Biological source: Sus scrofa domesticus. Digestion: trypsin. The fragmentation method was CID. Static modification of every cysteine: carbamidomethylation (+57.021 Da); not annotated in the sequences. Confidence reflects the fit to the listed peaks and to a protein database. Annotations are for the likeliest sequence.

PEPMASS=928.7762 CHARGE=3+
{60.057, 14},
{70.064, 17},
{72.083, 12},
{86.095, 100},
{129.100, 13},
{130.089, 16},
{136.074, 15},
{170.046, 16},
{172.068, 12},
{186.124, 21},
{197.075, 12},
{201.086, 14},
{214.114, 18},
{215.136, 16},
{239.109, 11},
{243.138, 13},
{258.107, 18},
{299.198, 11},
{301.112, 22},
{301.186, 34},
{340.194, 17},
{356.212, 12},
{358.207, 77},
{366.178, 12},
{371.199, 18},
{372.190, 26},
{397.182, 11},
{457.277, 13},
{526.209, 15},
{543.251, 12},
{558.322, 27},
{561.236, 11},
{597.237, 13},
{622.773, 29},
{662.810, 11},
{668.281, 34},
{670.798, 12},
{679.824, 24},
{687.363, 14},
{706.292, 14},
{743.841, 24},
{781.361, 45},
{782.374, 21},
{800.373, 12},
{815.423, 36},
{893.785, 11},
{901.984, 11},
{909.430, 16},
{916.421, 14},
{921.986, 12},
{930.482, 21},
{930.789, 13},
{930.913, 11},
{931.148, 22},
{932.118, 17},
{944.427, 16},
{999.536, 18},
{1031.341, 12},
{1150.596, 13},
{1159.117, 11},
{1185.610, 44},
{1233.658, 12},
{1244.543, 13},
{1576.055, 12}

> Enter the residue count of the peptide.
Residue count: 26.

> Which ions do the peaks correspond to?
| m/z | ion |
|---|---|
| 86.095 | imm. L/I |
| 358.207 | y4 |
| 781.361 | b7 |
| 1185.610 | y12 |
| 815.423 | y8 |
| 668.281 | b6 |
| 301.186 | y3 |
| 622.773 | b11^2+ |
| 558.322 | y6 |
| 743.841 | b13^2+ |
| 301.112 | internal-GNE |
| 186.124 | y2-H2O |
| 999.536 | y10 |
| 258.107 | internal-QE |
| 340.194 | y4-H2O |
| 70.064 | imm. P |
| 944.427 | b8 |
| 130.089 | y1-NH3 |
| 136.074 | imm. Y |
| 526.209 | b4 |
| 201.086 | internal-EA |
| 687.363 | y7 |
| 1244.543 | b11 |
| 597.237 | b5 |
| 457.277 | y5 |
| 129.100 | y1-H2O |
| 800.373 | b14^2+ |
| 670.798 | b12-NH3^2+ |
| 366.178 | b3 |
| 72.083 | imm. V |

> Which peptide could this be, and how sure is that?
HIDCAAIYGNELEIGEALQETVGPGK
Estimated confidence: 99%

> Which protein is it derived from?
Aldo-keto reductase family 1 member A1 (AKR1A1, P50578), residues 43 to 68; the same sequence is also encoded elsewhere (other genes: 4).

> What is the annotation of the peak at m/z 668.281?
m/z 668.281 corresponds to b6, i.e. the first 6 residues (HIDCAA), charge 1+.

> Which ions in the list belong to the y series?
y3, y4, y5, y6, y7, y8, y10 and y12.

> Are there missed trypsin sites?
Missed sites: 0.